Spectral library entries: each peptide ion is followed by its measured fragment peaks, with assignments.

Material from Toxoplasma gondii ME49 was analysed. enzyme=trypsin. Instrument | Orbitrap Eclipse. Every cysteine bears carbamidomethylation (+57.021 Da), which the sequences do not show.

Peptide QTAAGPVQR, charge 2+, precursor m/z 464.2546
[84.044, 36] = imm(Q-17)
[84.080, 27]
[101.071, 19] = a1
[102.055, 34]
[107.049, 11]
[110.071, 83]
[116.016, 17]
[120.081, 19]
[129.102, 33]
[130.086, 16]
[133.043, 76]
[136.075, 94]
[147.113, 22]
[152.082, 57]
[156.076, 17]
[175.119, 22] = y1
[179.048, 31]
[179.093, 13]
[180.077, 11]
[184.108, 22]
[185.092, 16]
[190.587, 13]
[207.113, 59]
[212.103, 21] = b2-18
[230.114, 12] = b2
[238.120, 19]
[239.114, 27]
[250.153, 22] = y4^2
[253.093, 11]
[258.614, 20]
[266.114, 24]
[266.161, 27]
[276.109, 19]
[284.125, 12] = b3-17
[284.172, 46]
[294.120, 39]
[303.177, 11] = y2
[310.152, 11]
[323.138, 12]
[363.141, 42]
[381.152, 71]
[385.220, 24] = y3-17
[386.178, 10]
[438.245, 12]
[446.242, 18]
[455.250, 89] = prec-18^2
[498.208, 13]
[499.300, 38] = y4
[506.216, 12]
[516.220, 13]
[526.205, 23]
[544.215, 33]
[556.321, 100] = y5
[567.289, 21]
[585.300, 35]
[627.251, 29]
[627.358, 65] = y6
[693.265, 36]
[698.395, 93] = y7
[728.306, 12]
[745.329, 24]
[749.323, 14]
[799.440, 17] = y8
[847.374, 11]
Estimated confidence: almost certain, 99%

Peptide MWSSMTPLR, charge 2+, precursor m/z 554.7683
[84.044, 2]
[84.080, 10]
[86.096, 22] = imm(L/I)
[104.052, 16] = imm(M)
[110.071, 6]
[112.086, 2] = imm(R-17)
[120.080, 10]
[129.102, 9]
[130.064, 8]
[130.086, 3]
[132.081, 2]
[136.075, 6]
[147.112, 4]
[157.096, 2]
[158.092, 2] = y1-17
[159.058, 9]
[159.091, 11] = imm(W)
[171.113, 2]
[175.119, 11] = y1
[181.519, 5]
[185.092, 3]
[187.086, 9]
[200.103, 2]
[201.123, 4]
[229.117, 2]
[245.110, 6]
[273.105, 2]
[284.162, 3]
[290.132, 39] = a2
[307.146, 2]
[318.127, 13] = b2
[368.229, 7] = y3-17
[371.239, 4]
[385.255, 8] = y3
[405.158, 2] = b3
[468.291, 2] = y4-18
[471.728, 3]
[486.304, 6] = y4
[504.279, 2]
[561.316, 2]
[617.344, 8] = y5
[636.286, 2]
[656.375, 2]
[663.308, 2]
[664.314, 3]
[668.410, 3]
[704.376, 22] = y6
[708.339, 2]
[711.392, 3]
[712.364, 5]
[737.367, 2]
[747.382, 3]
[772.344, 2]
[773.392, 5] = y7-18
[791.408, 100] = y7
[810.461, 2]
[816.428, 2]
[839.474, 3]
[848.407, 2]
[880.429, 2]
[909.535, 3]
[961.470, 4]
[977.485, 20] = y8
[995.474, 3]
Estimated confidence: almost certain, 99%